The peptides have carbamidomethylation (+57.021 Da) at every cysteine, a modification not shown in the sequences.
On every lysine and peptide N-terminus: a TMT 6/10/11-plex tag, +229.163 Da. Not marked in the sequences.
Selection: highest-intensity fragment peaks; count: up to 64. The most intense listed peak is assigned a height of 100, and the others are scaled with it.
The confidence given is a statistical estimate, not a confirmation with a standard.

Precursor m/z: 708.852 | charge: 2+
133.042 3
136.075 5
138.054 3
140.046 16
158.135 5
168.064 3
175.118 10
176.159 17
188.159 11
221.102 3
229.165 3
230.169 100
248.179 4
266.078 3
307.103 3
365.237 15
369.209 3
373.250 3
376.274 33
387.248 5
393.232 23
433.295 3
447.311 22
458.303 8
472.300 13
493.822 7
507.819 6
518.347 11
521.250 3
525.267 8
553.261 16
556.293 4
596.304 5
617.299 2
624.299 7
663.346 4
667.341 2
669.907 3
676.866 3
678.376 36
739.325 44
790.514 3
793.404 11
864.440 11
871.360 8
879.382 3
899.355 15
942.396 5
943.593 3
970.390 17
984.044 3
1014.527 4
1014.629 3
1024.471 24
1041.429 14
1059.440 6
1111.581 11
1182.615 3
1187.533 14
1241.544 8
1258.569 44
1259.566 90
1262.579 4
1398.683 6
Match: YCADCAAK (confident, 99%)
Modifications: only the fixed ones | Molecular formula: C54[13C]8H99N13[15N]2O18S2 | Monoisotopic mass: 1415.6943 Da | Explained intensity: 55% | Backbone bonds with an ion: 7 of 7 | Protein: Arf-GAP domain-containing protein (NEMVEDRAFT_v1g130736, A7ST58) | Location: 31-38 | Taxon: Nematostella vectensis | Neutral mass: 1415.689 Da | Residues the ladder does not order: none
Fragment ions: [(133.04, "immonium C(cam)"), (136.08, "immonium Y"), (230.17, "intact tag"), (365.24, "a(1)"), (376.27, "y(1)"), (393.23, "b(1)"), (447.31, "y(2)"), (518.35, "y(3)"), (525.27, "a(2)"), (553.26, "b(2)"), (596.30, "a(3)"), (624.30, "b(3)"), (678.38, "y(4)"), (739.33, "b(4)"), (793.40, "y(5)"), (864.44, "y(6)"), (871.36, "a(5)"), (899.36, "b(5)"), (942.40, "a(6)"), (970.39, "b(6)"), (1024.47, "y(7)"), (1041.43, "b(7)")]

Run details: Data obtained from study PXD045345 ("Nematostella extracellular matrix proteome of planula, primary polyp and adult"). The sample was obtained from Nematostella vectensis. Conditions of this sample: material: decellularized mesoglea (extracellular matrix). The proteins had been digested by trypsin. Run on Q Exactive.